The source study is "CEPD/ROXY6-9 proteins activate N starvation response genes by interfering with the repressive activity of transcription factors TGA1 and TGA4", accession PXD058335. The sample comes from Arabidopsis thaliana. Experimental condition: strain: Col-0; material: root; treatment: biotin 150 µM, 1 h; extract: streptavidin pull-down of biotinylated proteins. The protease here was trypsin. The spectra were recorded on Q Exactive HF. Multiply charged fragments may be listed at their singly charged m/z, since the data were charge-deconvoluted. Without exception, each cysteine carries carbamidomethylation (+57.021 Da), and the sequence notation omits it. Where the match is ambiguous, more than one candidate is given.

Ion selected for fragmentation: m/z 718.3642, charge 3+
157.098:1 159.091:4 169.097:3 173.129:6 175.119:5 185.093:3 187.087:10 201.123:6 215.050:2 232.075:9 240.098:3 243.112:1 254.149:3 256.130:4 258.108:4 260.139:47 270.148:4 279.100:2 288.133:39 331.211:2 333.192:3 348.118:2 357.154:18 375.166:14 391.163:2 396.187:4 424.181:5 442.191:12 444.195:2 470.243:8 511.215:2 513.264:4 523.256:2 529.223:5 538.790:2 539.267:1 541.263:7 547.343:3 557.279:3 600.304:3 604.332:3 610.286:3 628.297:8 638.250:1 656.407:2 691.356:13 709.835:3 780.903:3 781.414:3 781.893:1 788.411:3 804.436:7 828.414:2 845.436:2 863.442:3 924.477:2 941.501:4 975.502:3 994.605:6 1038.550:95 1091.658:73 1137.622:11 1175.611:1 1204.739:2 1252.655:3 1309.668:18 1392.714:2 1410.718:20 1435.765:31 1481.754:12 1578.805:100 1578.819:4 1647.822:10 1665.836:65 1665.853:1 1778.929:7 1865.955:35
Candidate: TWSISPATGDVPHLSCLGVR - confident, 99%
PTMs: only the fixed ones
Error: -1.3 ppm
Intensity explained: 71%
Precursor neutral mass: 2152.071 Da
What each peak is: [(175.119, "y1"), (331.211, "y3"), (691.356, "y6"), (804.436, "y7"), (941.501, "y8"), (1038.550, "y9"), (1137.622, "y10"), (1252.655, "y11"), (1309.668, "y12"), (1410.718, "y13"), (1481.754, "y14"), (1578.805, "y15"), (1665.836, "y16"), (1778.929, "y17"), (1865.955, "y18"), (288.133, "b2"), (375.166, "b3"), (924.477, "y8-17"), (1392.714, "y13-18"), (780.903, "y15-18(2+)"), (1647.822, "y16-18"), (357.154, "b3-18"), (470.243, "b4-18"), (260.139, "a2"), (157.098, "int GV"), (169.097, "int PA"), (173.129, "int SI-28"), (185.093, "int SP"), (201.123, "int SI"), (256.130, "int SPA"), (442.191, "int PATGD"), (541.263, "int PATGDV"), (159.091, "immonium W")]